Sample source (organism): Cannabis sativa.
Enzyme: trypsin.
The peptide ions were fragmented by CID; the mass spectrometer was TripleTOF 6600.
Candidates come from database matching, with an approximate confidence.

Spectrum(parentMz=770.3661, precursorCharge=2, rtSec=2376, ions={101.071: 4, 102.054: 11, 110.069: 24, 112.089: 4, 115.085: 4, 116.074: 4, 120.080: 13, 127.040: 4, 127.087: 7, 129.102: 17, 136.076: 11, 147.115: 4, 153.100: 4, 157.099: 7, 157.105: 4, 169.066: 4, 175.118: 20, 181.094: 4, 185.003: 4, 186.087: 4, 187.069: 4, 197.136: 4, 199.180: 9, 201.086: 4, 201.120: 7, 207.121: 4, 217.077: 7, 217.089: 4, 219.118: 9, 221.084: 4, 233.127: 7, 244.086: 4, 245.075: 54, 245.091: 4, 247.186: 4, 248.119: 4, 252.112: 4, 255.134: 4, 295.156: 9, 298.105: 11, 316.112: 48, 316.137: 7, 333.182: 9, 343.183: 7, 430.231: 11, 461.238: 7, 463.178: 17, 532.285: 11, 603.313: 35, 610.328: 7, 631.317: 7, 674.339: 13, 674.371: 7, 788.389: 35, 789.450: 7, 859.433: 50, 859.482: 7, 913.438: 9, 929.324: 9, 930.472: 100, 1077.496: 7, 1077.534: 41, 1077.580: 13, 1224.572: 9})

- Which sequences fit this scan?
  DEAFFAANAAAQASR
Probability correct: 99%

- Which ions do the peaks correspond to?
  101.071 (imm(Q)), 102.054 (imm(E)), 120.080 (imm(F)), 175.118 (y1), 186.087 (internal AN), 201.086 (internal EA), 217.077 (a2), 245.075 (b2), 298.105 (b3-H2O), 316.112 (b3), 333.182 (y3), 461.238 (y4), 463.178 (b4), 532.285 (y5), 603.313 (y6), 788.389 (y8), 859.433 (y9), 913.438 (y10-NH3), 930.472 (y10), 1077.534 (y11)

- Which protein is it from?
  5-methyltetrahydropteroyltriglutamate--homocysteine S-methyltransferase (G4B88_026962, A0A7J6DW57), residues 727 to 741; it is shared, with other genes numbering 8.

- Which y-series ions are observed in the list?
  y1, y3, y4, y5, y6, y8, y9, y10 and y11.

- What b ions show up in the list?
  b2, b3 and b4.

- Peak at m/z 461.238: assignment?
  m/z 461.238 = y4; the last 4 residues (QASR), charge 1+.